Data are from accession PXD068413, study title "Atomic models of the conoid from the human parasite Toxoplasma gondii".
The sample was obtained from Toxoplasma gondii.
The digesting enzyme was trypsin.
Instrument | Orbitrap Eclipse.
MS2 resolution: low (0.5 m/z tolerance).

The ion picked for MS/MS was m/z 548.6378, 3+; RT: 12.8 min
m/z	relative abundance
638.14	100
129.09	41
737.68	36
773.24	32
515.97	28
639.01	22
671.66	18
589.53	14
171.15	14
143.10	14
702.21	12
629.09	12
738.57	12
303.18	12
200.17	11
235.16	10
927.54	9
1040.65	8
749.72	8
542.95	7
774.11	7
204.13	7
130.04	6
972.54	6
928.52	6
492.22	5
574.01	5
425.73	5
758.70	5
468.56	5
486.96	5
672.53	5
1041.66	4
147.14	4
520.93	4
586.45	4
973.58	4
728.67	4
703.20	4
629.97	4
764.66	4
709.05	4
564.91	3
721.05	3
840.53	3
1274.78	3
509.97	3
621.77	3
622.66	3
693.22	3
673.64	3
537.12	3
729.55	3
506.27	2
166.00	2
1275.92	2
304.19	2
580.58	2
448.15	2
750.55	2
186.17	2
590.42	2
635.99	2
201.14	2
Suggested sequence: VAAKPHLSHREDVGK - 0.99
Modified residues: none | Intensity explained: 68% | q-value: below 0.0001 | Source protein: Uncharacterized protein (TGME49_250820, A0A125YIE5) | Residues the ladder does not order: H9-D12
Fragment annotation:
y11++: 638.14
y1-H2O: 129.09
y13++: 737.68
y14++: 773.24
y14+++: 515.97
b12++: 671.66
y10++: 589.53
b2: 171.15
a2: 143.10
y12++: 702.21
y11-H2O++: 629.09
y3: 303.18
y8: 927.54
y9: 1040.65
y2: 204.13
y8 M+1: 928.52
y9 M+1: 1041.66
y1: 147.14
y9++: 520.93
b6-H2O: 586.45
b13++: 721.05
y7: 840.53
y11: 1274.78
y11 M+1: 1275.92
y2-H2O: 186.17